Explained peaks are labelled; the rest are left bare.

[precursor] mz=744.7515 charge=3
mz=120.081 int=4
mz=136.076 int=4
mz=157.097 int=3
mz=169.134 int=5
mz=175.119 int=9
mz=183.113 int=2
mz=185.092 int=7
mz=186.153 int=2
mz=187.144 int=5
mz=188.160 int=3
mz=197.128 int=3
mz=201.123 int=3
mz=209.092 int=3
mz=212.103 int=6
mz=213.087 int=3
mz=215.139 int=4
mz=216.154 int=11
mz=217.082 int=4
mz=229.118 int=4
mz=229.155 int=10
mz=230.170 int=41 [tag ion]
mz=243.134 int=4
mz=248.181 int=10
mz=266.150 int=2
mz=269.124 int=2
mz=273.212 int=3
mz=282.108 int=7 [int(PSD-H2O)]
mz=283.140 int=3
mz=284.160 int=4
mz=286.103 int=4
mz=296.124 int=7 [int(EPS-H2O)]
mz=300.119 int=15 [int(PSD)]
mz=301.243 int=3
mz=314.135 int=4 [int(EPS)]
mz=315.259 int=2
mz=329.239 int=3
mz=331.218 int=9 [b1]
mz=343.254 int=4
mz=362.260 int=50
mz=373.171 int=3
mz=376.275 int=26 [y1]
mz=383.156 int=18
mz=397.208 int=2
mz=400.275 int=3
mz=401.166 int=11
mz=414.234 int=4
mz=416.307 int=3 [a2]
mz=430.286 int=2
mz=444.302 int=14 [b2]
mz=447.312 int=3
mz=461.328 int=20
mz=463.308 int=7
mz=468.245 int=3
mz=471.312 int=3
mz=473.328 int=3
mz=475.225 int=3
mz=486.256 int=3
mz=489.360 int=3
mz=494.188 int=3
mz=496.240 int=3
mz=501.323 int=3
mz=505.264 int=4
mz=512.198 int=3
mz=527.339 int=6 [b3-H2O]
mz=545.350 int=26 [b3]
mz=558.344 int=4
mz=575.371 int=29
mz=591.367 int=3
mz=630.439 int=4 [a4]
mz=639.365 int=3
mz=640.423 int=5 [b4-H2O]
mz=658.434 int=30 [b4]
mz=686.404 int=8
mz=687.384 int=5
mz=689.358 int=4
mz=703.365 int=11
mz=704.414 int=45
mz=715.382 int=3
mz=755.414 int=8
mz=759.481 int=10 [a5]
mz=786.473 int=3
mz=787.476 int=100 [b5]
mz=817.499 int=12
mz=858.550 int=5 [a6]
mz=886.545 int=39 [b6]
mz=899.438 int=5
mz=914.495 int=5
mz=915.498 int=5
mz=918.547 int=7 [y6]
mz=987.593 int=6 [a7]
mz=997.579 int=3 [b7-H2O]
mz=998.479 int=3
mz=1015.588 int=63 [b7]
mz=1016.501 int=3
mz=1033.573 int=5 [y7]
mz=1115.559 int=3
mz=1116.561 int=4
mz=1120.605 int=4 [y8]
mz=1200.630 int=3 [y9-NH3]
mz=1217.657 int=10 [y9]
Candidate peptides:
#1 (tmt)-TITLEVEPSDSIENVK(tmt)	0.50
#2 (tmt)-TITLEVEPSDSLENVK(tmt)	0.50

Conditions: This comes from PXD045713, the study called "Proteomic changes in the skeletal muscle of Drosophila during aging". Sample from Drosophila melanogaster. The sample: run type: fraction series; strain: w1118; material: thorax (skeletal muscle), male; mixed conditions: age 1 week and 8 weeks; fraction: 11. Protease: trypsin. Setup: Orbitrap Fusion, HCD.